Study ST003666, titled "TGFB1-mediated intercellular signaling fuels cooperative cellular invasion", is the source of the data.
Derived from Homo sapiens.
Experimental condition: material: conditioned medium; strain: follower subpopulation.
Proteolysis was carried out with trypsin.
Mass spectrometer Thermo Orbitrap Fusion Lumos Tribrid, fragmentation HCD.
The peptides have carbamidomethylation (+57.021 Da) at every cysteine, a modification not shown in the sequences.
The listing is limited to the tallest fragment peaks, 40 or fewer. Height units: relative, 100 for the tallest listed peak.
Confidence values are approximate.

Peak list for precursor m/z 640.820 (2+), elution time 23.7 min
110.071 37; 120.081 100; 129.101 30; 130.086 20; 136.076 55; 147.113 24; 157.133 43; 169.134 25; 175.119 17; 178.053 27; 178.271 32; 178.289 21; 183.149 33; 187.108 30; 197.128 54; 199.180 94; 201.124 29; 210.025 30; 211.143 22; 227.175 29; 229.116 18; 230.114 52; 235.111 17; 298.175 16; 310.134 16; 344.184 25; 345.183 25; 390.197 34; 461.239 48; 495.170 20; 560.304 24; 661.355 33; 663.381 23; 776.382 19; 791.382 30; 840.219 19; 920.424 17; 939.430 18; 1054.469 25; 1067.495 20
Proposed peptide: LLDYDTVAGADK
Match probability: 0.99
Modifications: none; Elemental formula: C56H89N13O21; Calculated monoisotopic mass: 1279.6296 Da; Protein: Splicing factor 3B subunit 3 (SF3B3, Q15393); Precursor neutral mass: 1279.625 Da; Cleavage: one end was not made by the enzyme; Order not shown by the fragments: G9-D11
Peaks accounted for: 129.101 -> y1-18; 130.086 -> y1-17; 136.076 -> immonium Y; 147.113 -> y1; 199.180 -> a2; 227.175 -> b2; 390.197 -> y4; 461.239 -> y5; 495.170 -> internal-DYDT; 560.304 -> y6; 661.355 -> y7; 776.382 -> y8; 939.430 -> y9; 1054.469 -> y10